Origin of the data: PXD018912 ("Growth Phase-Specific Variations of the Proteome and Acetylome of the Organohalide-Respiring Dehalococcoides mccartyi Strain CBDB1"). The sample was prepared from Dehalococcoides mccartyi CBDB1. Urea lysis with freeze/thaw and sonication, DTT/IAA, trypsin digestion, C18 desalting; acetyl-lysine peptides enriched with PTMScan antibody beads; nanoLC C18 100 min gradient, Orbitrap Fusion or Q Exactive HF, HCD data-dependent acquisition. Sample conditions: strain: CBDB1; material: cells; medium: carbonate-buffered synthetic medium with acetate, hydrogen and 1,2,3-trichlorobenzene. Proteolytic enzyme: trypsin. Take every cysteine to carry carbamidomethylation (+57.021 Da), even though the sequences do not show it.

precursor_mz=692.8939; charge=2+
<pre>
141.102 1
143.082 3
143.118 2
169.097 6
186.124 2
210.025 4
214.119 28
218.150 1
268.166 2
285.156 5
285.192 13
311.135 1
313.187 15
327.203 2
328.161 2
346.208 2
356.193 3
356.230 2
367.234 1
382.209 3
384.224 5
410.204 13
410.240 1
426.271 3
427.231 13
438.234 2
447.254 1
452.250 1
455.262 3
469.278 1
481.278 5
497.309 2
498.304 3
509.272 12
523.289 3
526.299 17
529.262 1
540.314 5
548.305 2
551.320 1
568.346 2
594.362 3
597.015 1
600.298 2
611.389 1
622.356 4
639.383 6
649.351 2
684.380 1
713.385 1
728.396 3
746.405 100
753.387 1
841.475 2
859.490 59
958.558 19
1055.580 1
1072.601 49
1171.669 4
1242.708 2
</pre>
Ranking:
* AAAVNVIPTTTGAAK (confidence 0.99)
Modifications: none
Monoisotopic mass: 1383.7722 Da
Error: +0.8 ppm
Intensity explained: 87%
Bonds covered: 11 of 14
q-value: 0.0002
Neutral mass: 1383.773 Da
Assigned peaks: 143.082 is b2 | 186.124 is a3 | 214.119 is b3 | 218.150 is y2 | 285.156 is AVN internal | 285.192 is a4 | 313.187 is b4 | 327.203 is NVI internal | 346.208 is y4 | 356.193 is AAVN internal | 384.224 is AVNV internal | 410.204 is b5-NH3 | 426.271 is VNVI internal | 427.231 is b5 | 447.254 is y5 | 498.304 is a6 | 509.272 is b6-NH3 | 526.299 is b6 | 529.262 is PTTTGA internal | 548.305 is y6 | 611.389 is a7 | 622.356 is b7-NH3 | 639.383 is b7 | 649.351 is y7 | 684.380 is precursor-NH3++ | 728.396 is y8-H2O | 746.405 is y8 | 841.475 is y9-H2O | 859.490 is y9 | 958.558 is y10 | 1055.580 is y11-NH3 | 1072.601 is y11 | 1171.669 is y12 | 1242.708 is y13